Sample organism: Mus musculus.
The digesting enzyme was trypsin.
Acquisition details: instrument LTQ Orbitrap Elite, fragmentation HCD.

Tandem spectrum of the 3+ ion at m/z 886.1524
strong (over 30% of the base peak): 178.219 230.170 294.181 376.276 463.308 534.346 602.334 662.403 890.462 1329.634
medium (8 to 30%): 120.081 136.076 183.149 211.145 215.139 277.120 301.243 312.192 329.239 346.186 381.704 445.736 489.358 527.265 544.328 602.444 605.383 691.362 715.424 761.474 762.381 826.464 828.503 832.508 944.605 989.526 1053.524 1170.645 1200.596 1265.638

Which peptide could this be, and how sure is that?
- [TMT6plex]-VSQM[Oxidation]AQYFEPLTLAAVGAASK[TMT6plex] | confident, 99%

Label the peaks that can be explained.
376.276 [y1], 463.308 [y2], 534.346 [y3], 605.383 [y4], 662.403 [y5], 761.474 [y6], 832.508 [y7], 329.239 [b1], 544.328 [b3], 691.362 [b4], 890.462 [b6], 1053.524 [b7], 1200.596 [b8], 1329.634 [b9], 826.464 [b6-CH4SO], 989.526 [b7-CH4SO], 1265.638 [b9-CH4SO], 301.243 [a1], 183.149 [PL-CO internal], 211.145 [PL internal], 215.139 [LT internal], 277.120 [FE internal], 294.181 [PLT-H2O internal], 312.192 [PLT internal], 120.081 [imm(F)], 136.076 [imm(Y)], 230.170 [whole tag]

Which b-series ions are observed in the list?
b1, b3, b4, b6, b7, b8 and b9.